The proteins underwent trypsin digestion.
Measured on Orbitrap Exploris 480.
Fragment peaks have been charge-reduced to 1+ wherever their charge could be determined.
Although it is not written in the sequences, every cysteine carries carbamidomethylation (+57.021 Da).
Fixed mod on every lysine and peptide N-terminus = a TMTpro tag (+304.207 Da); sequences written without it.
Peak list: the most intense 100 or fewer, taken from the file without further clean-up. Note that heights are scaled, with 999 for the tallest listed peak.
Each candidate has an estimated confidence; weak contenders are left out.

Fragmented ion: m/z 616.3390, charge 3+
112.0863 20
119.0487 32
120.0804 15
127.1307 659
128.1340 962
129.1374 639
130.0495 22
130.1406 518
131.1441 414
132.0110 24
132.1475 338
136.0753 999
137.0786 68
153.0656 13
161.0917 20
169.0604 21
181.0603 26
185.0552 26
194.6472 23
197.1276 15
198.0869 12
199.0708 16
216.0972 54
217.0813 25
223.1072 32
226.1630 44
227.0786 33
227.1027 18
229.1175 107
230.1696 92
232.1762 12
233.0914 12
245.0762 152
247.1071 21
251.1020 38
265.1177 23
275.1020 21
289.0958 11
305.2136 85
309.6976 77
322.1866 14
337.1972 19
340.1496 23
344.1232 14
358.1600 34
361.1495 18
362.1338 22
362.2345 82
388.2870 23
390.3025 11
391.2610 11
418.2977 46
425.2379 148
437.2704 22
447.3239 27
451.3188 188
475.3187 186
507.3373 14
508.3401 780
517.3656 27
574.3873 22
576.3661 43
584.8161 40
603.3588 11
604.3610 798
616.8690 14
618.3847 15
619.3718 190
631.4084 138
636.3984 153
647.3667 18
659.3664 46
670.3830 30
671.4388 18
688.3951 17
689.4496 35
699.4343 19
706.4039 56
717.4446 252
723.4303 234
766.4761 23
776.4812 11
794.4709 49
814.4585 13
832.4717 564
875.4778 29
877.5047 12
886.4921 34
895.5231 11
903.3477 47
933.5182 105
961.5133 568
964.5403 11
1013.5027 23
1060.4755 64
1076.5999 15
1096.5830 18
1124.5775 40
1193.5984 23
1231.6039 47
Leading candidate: GLEIDEYSQGK
Estimated confidence: 0.99
Elemental formula: C69[13C]14H133N15[15N]4O27
Theoretical neutral mass: 1845.9969 Da
Precursor mass error: -1.0 ppm
Cleavage: one end was not made by the enzyme
Order not shown by the fragments: none
Peak assignments: reporter ion at 127.1307 | reporter ion at 128.1340 | reporter ion at 129.1374 | reporter ion at 130.1406 | reporter ion at 131.1441 | reporter ion at 132.1475 | imm(Y) at 136.0753 | imm(Y) M+1 at 137.0786 | int. SQ-H2O at 198.0869 | int. SQ at 216.0972 | int. DE-CO at 217.0813 | int. YS-CO at 223.1072 | y1^2 at 226.1630 | int. ID at 229.1175 | int. YS-H2O at 233.0914 | int. DE at 245.0762 | int. YS at 251.1020 | tag ion at 305.2136 | int. EID-H2O at 340.1496 | int. EID at 358.1600 | b1 at 362.2345 | a2 at 447.3239 | y1 at 451.3188 | b2 at 475.3187 | y2 at 508.3401 | a3 at 576.3661 | b3 at 604.3610 | y3-H2O at 618.3847 | y3-NH3 at 619.3718 | y3 at 636.3984 | a4 at 689.4496 | b4-H2O at 699.4343 | y4-NH3 at 706.4039 | b4 at 717.4446 | y4 at 723.4303 | b5-H2O at 814.4585 | b5 at 832.4717 | y5 at 886.4921 | a6 at 933.5182 | b6 at 961.5133 | a7 at 1096.5830 | b7 at 1124.5775 | b8-H2O at 1193.5984